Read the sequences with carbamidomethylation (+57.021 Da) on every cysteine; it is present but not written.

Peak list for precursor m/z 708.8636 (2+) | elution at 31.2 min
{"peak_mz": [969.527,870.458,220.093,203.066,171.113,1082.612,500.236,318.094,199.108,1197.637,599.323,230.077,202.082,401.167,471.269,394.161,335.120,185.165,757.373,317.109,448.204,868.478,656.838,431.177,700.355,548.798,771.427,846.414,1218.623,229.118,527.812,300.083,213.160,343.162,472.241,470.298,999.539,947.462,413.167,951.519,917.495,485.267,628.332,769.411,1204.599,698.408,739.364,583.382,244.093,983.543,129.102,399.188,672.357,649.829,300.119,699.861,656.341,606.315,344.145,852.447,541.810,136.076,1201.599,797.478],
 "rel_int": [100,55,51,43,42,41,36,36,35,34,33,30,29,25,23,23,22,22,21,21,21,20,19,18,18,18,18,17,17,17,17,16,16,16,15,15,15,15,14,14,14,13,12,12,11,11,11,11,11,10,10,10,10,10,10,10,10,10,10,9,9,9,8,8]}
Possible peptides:
* TPSDVKELVLDNS, probability 99%
PTMs: none; Molecular formula: C60H101N15O24; Error: -1.2 ppm; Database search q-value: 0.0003; Precursor neutral mass: 1415.713 Da; Stretches of unproven order: T1-P2, S3-D4
Ion assignments: y2 (220.09); y3 (335.12); y4 (448.20); y8 (917.50); y11 (1218.62); b2 (199.11); b4 (401.17); b5 (500.24); b6 (628.33); b7 (757.37); b8 (870.46); b9 (969.53); b9 2+ (485.27); b10 (1082.61); b10 2+ (541.81); b11 (1197.64); b11 2+ (599.32); b12 2+ (656.34); y2-H2O (202.08); y2-NH3 (203.07); y3-H2O (317.11); y3-NH3 (318.09); y4-NH3 (431.18); y9-NH3 (999.54); y11-NH3 (1201.60); y12-NH3 2+ (649.83); b7-H2O (739.36); b8-H2O (852.45); b9-H2O (951.52); a2 (171.11); a5 (472.24); precursor-H2O 2+ (699.86); precursor-NH3 2+ (700.36); int(LV-CO) (185.17); int(LV) (213.16); int(LD) (229.12); int(DN) (230.08); int(PSD) (300.12); int(LDN) (343.16); int(PSDV) (399.19); int(VKEL) (470.30)

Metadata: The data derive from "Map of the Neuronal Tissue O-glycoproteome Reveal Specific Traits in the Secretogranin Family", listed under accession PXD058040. The specimen is from Homo sapiens. The study maps GalNAc-type O-glycosylation and glycosaminoglycan (GAG) attachment sites on neuronal proteins. These runs analyse GAG-glycopeptides from the secretome of wild-type SH-SY5Y neuroblastoma cells, used to identify GAG attachment sites, for example on Chromogranin A. Sample details: strain: SH-SY5Y; material: conditioned culture medium (secretome); genotype: wild type; medium: serum-free RPMI. Proteolysis was carried out with trypsin. Fragmentation: HCD; instrument: Orbitrap Fusion.